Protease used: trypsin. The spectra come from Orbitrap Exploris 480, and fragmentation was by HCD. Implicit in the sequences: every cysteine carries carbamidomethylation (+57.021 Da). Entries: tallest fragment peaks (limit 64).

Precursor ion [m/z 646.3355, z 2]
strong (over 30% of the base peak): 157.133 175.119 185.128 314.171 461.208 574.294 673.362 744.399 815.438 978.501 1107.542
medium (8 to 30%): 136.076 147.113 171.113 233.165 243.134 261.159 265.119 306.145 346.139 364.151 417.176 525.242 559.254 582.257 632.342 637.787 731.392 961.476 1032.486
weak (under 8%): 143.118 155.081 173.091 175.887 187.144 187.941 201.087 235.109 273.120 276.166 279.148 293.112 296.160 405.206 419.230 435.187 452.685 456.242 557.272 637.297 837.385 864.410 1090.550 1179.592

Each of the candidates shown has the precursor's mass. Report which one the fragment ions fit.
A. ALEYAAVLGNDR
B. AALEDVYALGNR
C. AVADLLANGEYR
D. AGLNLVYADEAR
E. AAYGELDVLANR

A.

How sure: 0.99
Explained peaks: y1 175.119 | y4 461.208 | y5 574.294 | y6 673.362 | y7 744.399 | y8 815.438 | y9 978.501 | y10 1107.542 | b2 185.128 | b3 314.171 | y2-17 273.120 | y5-17 557.272 | y9-17 961.476 | b3-18 296.160 | a2 157.133 | int(AV-28) 143.118 | int(AV) 171.113 | int(YA) 235.109 | int(LE) 243.134 | int(EY-28) 265.119 | int(EY) 293.112 | int(YAA) 306.145 | int(EYA-18) 346.139 | int(EYA) 364.151 | int(EYAA) 435.187 | immonium Y 136.076